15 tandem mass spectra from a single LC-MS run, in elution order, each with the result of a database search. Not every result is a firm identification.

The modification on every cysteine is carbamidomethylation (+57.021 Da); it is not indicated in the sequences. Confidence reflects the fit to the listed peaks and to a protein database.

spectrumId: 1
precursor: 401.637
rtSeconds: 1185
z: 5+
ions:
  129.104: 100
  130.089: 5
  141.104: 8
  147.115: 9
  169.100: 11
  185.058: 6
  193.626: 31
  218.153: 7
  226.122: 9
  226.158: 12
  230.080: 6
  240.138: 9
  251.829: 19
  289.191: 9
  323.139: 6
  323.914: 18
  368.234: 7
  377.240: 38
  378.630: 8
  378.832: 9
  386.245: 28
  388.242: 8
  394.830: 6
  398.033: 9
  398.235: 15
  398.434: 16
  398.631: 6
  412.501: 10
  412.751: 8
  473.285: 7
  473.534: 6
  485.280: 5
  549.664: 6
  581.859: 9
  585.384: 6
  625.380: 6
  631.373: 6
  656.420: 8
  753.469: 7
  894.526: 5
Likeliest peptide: N[+0.9840]NKPATSKPSPKPAAKPAAK
Match probability: 0.60
Other candidates: NN[+0.9840]KPATSKPSPKPAAKPAAK (confidence 0.30)
Same sequence; the site is what is uncertain.
Assignments (first sequence):
y1-H2O: 129.104
y1-NH3: 130.089
y1: 147.115
y4^2: 193.626
y2: 218.153
b2: 230.080
int. PAA: 240.138
y8^3: 251.829
y3: 289.191
y4-H2O: 368.234
y8^2: 377.240
y19^5: 378.630
y19^5 iso1: 378.832
y4: 386.245
y12^3: 388.242
precursor-H2O^5: 398.033
precursor-NH3^5: 398.235
precursor-NH3^5 iso1: 398.434
int. PATSK: 485.280
y17^3: 549.664
y12^2: 581.859
y6: 585.384
y7: 656.420
y8: 753.469

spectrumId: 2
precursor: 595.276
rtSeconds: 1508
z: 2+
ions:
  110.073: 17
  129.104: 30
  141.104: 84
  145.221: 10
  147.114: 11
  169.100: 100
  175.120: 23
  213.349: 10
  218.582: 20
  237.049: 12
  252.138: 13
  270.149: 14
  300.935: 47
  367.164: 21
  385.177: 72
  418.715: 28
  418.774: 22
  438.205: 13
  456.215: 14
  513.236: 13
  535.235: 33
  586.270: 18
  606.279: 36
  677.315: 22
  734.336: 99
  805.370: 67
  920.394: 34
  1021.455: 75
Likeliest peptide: [+26.0157]-AATDAGAAACER
Match probability: 0.90
Assignments:
a2: 141.104
b2: 169.100
y1: 175.120
b3-H2O: 252.138
b3: 270.149
b4-H2O: 367.164
b4: 385.177
b5-H2O: 438.205
b5: 456.215
b6: 513.236
y4: 535.235
precursor-H2O^2: 586.270
y5: 606.279
y6: 677.315
y7: 734.336
y8: 805.370
y9: 920.394
y10: 1021.455

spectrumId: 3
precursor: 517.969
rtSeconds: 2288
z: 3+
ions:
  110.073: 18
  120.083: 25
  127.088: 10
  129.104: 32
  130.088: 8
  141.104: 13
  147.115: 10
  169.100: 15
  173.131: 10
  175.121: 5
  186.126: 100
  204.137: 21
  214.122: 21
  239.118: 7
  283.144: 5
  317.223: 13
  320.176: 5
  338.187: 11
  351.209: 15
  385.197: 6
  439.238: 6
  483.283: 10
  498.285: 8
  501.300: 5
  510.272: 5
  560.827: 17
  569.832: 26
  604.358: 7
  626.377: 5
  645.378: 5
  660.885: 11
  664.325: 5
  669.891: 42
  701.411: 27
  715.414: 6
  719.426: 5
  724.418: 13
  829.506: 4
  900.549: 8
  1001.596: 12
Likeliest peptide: NVSIHTAKPGMVIGK
Match probability: 0.99
Assignments:
Imm-H: 110.073
y1-H2O: 129.104
y1-NH3: 130.088
y1: 147.115
a2: 186.126
y2: 204.137
b2: 214.122
int. HT: 239.118
b3-H2O: 283.144
y3: 317.223
int. SIH-H2O: 320.176
int. SIH: 338.187
y7^2: 351.209
int. PGMV: 385.197
int. SIHT: 439.238
int. PGMVI: 498.285
y10^2: 501.300
y11-H2O^2: 560.827
y11^2: 569.832
y6: 604.358
y12^2: 626.377
y13-H2O^2: 660.885
y13^2: 669.891
y7: 701.411
y14^2: 719.426
y8: 829.506
y9: 900.549
y10: 1001.596

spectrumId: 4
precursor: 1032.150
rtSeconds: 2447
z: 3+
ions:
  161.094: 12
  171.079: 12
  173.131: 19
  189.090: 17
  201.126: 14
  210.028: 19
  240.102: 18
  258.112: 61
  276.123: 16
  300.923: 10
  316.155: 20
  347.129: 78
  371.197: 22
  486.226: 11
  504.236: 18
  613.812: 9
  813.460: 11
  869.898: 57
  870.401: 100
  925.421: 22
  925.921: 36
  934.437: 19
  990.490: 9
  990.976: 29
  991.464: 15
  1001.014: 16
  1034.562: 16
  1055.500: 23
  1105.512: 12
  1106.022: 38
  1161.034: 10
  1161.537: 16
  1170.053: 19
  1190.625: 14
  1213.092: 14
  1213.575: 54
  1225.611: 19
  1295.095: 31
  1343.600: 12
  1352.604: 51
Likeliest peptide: STSIDYSQTEIQ[+0.9840]PGDEDHRGFSYETTK as its M+2 isotope
Match probability: 0.45
Other candidates: STSIDYSQ[+0.9840]TEIQPGDEDHRGFSYETTK as its M+2 isotope (confidence 0.15)
Assignments (first sequence):
a2: 161.094
b2-H2O: 171.079
b2: 189.090
b3-H2O: 258.112
b3: 276.123
int. SID: 316.155
b4-H2O: 371.197
b5-H2O: 486.226
b5: 504.236
y15^2: 869.898
y15^2 iso1: 870.401
y16-H2O^2: 925.421
y16-H2O^2 iso1: 925.921
y20-H2O^2: 1161.034
y20-NH3^2: 1161.537
y10: 1225.611
y22^2: 1295.095
y23-H2O^2: 1343.600
y23^2: 1352.604

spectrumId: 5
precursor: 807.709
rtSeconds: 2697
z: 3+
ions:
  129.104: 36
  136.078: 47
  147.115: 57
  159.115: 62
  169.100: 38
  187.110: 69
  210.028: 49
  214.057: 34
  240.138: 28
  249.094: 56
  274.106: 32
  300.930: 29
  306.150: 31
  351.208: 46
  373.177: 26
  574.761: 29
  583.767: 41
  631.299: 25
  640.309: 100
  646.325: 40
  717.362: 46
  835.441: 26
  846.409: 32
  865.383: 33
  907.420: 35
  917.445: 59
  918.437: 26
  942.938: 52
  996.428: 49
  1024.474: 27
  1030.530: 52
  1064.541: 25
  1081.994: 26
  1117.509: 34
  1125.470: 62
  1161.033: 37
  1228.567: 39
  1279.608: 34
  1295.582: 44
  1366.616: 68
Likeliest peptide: VSADYATSM[+15.9949]HIDYDEANAVGFK as its M+1 isotope
Match probability: 0.85
Assignments:
y1-H2O: 129.104
Imm-Y: 136.078
y1: 147.115
a2: 159.115
b2-H2O: 169.100
b2: 187.110
b3-H2O: 240.138
int. SAD: 274.106
y3: 351.208
b4: 373.177
y8: 835.441
y16^2: 907.420
y17^2: 942.938
y18^2: 1024.474
y19^2: 1081.994
y20^2: 1117.509
y11: 1228.567

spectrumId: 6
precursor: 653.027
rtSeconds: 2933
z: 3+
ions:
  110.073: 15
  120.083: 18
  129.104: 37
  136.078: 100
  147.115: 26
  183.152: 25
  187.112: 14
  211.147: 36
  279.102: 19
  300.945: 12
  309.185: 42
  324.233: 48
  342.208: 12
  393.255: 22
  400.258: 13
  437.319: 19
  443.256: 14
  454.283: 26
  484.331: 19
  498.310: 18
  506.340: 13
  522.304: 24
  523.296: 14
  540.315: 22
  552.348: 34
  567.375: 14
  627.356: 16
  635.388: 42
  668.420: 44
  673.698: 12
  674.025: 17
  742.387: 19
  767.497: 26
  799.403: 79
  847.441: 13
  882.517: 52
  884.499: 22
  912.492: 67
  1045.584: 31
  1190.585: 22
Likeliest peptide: RILDEN[+0.9840]GLYDVTIHAVK
Match probability: 0.99
Assignments:
Imm-H: 110.073
y1-H2O: 129.104
Imm-Y: 136.078
y1: 147.115
int. YD: 279.102
int. ILD: 342.208
y4: 454.283
b4: 498.310
y9^2: 523.296
y5: 567.375
b5: 627.356
y6: 668.420
b6: 742.387
y7: 767.497
b7: 799.403
b15-H2O^2: 847.441
y8: 882.517
a8: 884.499
b8: 912.492
y9: 1045.584
b10: 1190.585

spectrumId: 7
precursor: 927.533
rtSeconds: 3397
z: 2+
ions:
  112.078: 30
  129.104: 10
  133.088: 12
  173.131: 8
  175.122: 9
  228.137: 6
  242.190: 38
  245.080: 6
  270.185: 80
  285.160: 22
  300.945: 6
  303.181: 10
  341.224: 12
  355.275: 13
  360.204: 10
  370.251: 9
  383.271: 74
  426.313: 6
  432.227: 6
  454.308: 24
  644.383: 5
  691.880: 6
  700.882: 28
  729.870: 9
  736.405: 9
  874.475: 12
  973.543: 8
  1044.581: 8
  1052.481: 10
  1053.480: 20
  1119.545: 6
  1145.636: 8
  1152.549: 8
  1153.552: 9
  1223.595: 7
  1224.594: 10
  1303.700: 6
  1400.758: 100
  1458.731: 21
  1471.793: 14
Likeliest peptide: K[+27.9949]LLAPGTTAVTELVEQR
Match probability: 0.85
Assignments:
a1: 129.104
y1: 175.122
a2: 242.190
b2: 270.185
y2: 303.181
a3: 355.275
b3: 383.271
a4: 426.313
y3: 432.227
b4: 454.308
y5: 644.383
y13-H2O^2: 691.880
y13^2: 700.882
y14^2: 736.405
y7: 874.475
y8: 973.543
y9: 1044.581
y10: 1145.636
y12: 1303.700
y13: 1400.758
y14: 1471.793

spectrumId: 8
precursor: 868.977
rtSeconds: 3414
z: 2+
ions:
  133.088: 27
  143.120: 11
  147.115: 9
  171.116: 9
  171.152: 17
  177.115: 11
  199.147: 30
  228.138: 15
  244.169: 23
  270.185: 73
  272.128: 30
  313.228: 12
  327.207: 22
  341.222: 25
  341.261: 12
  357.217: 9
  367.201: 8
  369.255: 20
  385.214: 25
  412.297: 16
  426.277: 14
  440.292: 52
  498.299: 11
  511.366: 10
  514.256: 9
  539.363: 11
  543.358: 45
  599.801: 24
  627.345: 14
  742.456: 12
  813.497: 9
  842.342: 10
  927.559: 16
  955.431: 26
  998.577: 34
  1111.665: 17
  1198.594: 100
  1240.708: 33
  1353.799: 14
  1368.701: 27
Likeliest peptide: VVAVGLPSD[-18.0106]SMDLNIPK
Match probability: 0.10
Other candidates: VVAVGLPSDSMD[-18.0106]LNIPK (confidence 0.10); VVAVGLPS[-18.0106]DSMDLNIPK (confidence 0.05); VVAVGLPSDS[-18.0106]MDLNIPK (confidence 0.05)
Same sequence; the site is what is uncertain.
Assignments (first sequence):
y1: 147.115
a2: 171.152
b2: 199.147
int. AVG: 228.138
y2: 244.169
b3: 270.185
int. VAVG: 327.207
int. LNI: 341.222
a4: 341.261
b4: 369.255
b5: 426.277
a6: 511.366
b6: 539.363
y11^2: 599.801
y11: 1198.594
y13: 1368.701

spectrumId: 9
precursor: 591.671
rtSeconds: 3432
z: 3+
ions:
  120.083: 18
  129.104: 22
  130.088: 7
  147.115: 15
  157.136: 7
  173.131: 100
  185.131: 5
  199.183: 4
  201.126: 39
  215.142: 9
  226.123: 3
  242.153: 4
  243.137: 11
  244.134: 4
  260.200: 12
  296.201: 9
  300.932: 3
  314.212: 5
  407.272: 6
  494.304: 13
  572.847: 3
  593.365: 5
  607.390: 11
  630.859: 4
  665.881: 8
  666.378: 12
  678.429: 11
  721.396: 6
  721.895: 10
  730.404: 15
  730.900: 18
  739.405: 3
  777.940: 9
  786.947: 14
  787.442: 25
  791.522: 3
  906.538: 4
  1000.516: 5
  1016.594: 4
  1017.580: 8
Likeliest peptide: SLLEAD[-18.0106]KQDLALSFLK
Match probability: 0.65
Other candidates: SLLEADKQD[-18.0106]LALSFLK (confidence 0.15)
Same sequence; the site is what is uncertain.
Assignments (first sequence):
Imm-F: 120.083
y1-H2O: 129.104
y1-NH3: 130.088
y1: 147.115
int. LA-CO: 157.136
a2: 173.131
int. LA: 185.131
b2: 201.126
int. LE-CO: 215.142
int. D[-18.0106]K: 226.123
int. LE: 243.137
y2: 260.200
b3-H2O: 296.201
b3: 314.212
y3: 407.272
y4: 494.304
y10-H2O^2: 572.847
y5: 607.390
y12^2: 665.881
y12^2 iso1: 666.378
y6: 678.429
b7-H2O: 721.396
y13-NH3^2: 721.895
y13^2: 730.404
y13^2 iso1: 730.900
b7: 739.405
y14-H2O^2: 777.940
y14^2: 786.947
y14^2 iso1: 787.442
y8: 906.538
y9-H2O: 1016.594
y9-NH3: 1017.580

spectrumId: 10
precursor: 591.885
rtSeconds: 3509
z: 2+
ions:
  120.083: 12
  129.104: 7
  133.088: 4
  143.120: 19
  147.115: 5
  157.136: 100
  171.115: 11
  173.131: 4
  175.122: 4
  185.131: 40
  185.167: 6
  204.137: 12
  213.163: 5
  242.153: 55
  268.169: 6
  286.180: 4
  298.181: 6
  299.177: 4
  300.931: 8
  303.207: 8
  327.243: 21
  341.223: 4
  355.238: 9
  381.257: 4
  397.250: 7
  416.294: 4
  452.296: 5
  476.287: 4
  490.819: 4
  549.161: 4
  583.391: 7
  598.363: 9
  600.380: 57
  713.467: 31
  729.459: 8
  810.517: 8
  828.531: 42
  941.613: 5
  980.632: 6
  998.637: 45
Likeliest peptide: unidentified

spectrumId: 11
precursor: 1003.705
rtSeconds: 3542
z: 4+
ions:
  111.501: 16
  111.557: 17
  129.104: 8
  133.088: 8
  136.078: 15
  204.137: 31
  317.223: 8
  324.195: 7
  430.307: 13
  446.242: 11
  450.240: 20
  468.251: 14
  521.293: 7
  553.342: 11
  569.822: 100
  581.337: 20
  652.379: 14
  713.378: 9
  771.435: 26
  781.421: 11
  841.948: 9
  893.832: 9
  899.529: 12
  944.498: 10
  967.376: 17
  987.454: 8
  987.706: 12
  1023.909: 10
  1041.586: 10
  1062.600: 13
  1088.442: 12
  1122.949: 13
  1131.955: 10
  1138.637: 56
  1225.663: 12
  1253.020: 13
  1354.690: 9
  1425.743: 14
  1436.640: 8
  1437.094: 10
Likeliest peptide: EREEGNDEAHEMDEDFLESLEYGM[+15.9949]PPTGGLGIGVDR as its M+2 isotope
Match probability: 0.90
Assignments:
Imm-Y: 136.078
y4: 446.242
y11^2: 521.293
y12^2: 569.822
b15^2: 893.832
b16^2: 967.376
b17^2: 1023.909
y11: 1041.586
b18^2: 1088.442
b19-H2O^2: 1122.949
b19^2: 1131.955
y12: 1138.637
b21^2: 1253.020

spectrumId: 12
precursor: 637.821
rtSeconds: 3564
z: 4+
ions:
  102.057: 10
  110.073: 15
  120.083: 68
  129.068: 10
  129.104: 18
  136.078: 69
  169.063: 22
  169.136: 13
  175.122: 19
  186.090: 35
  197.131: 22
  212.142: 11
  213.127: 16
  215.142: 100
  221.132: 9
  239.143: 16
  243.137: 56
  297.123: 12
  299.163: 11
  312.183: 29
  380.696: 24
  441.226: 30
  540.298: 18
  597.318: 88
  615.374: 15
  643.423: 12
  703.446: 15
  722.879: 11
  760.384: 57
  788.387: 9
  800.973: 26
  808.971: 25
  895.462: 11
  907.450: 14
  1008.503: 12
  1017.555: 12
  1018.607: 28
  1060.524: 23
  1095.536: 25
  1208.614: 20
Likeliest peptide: LEGQSNETIMHVLSTFYGVEHR as its M+1 isotope
Match probability: 0.90
Assignments:
Imm-E: 102.057
Imm-H: 110.073
Imm-F: 120.083
Imm-Y: 136.078
y1: 175.122
int. GQ: 186.090
a2: 215.142
b2: 243.137
y5^2: 299.163
y2: 312.183
y6^2: 380.696
y3: 441.226
y4: 540.298
y5: 597.318
y12^2: 722.879
y6: 760.384
y15^2: 895.462
y7: 907.450
y8: 1008.503
y18^2: 1060.524
y9: 1095.536
y10: 1208.614

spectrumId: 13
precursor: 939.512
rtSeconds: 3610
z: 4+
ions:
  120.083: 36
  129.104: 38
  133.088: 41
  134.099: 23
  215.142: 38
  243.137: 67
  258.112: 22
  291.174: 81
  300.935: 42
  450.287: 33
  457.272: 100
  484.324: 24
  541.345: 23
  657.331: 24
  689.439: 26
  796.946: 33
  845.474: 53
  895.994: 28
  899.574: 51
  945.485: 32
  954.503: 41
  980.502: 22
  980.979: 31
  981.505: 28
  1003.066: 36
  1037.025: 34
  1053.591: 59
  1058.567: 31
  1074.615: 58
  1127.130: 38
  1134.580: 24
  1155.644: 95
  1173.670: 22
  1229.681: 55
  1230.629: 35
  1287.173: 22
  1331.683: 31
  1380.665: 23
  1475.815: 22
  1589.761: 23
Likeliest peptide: KLDAIM[+15.9949]EQLESGLGFTTLTPHGGALEEPITIQSIK as its M+1 isotope
Match probability: 0.90
Assignments:
Imm-F: 120.083
y1-H2O: 129.104
y8^2: 450.287
b5: 541.345
b12-H2O^2: 657.331
y15^2: 796.946
y16^2: 845.474
y17^2: 895.994
y8: 899.574
b8: 945.485
y19^2: 1003.066
y20^2: 1053.591
b9: 1058.567
y21^2: 1127.130
y22^2: 1155.644
b12: 1331.683

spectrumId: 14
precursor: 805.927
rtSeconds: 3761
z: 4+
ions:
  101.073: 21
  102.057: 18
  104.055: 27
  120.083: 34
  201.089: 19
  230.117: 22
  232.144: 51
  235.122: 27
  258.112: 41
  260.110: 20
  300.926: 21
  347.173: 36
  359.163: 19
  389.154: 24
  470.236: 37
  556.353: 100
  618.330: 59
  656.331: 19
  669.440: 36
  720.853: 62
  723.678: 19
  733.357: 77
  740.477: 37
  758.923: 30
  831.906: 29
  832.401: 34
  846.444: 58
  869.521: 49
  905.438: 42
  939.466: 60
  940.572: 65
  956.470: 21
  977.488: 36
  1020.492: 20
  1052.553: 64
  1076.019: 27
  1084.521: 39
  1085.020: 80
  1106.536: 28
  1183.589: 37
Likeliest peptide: HPETN[+0.9840]EVMIRPDELFTQEIAEAIPAAGIK
Match probability: 0.70
Assignments:
Imm-Q: 101.073
Imm-E: 102.057
Imm-M: 104.055
Imm-F: 120.083
b2: 235.122
int. TQE: 359.163
y6: 556.353
y7: 669.440
y8: 740.477
b14^2: 831.906
b14^2 iso1: 832.401
y9: 869.521
b15^2: 905.438
b18^2: 1084.521
b18^2 iso1: 1085.020

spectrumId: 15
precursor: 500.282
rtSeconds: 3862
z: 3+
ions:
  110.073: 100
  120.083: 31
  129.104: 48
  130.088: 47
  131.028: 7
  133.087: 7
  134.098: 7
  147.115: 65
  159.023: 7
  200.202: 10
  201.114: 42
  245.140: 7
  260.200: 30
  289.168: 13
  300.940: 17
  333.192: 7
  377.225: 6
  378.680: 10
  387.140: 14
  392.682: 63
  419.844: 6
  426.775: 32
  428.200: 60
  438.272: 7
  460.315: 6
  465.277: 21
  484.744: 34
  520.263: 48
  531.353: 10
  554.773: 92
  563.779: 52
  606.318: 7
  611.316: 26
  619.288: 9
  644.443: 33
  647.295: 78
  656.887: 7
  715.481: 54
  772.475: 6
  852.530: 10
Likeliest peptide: M[+15.9949]GAE[-18.0106]IFHALASILK
Match probability: 0.85
Assignments:
Imm-H: 110.073
Imm-F: 120.083
y1-H2O: 129.104
y1-NH3: 130.088
y1: 147.115
y2: 260.200
b4: 387.140
b7^2: 392.682
y8^2: 426.775
b8^2: 428.200
y4: 460.315
b9^2: 484.744
b10^2: 520.263
y5: 531.353
b11-H2O^2: 554.773
b11^2: 563.779
b12-H2O^2: 611.316
y6: 644.443
b6: 647.295
y7: 715.481

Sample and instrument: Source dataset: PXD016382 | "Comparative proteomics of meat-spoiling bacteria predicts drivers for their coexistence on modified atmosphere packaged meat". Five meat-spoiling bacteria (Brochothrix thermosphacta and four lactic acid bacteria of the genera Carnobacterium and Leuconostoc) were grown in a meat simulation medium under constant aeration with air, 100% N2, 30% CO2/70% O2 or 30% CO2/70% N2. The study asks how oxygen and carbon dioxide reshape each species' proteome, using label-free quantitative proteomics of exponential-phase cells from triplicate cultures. Recorded for this sample: material: bacterial cells; medium: meat simulation medium; time: exponential growth phase. Proteolytic enzyme: trypsin. Instrument: Q Exactive HF-X; fragmentation: HCD.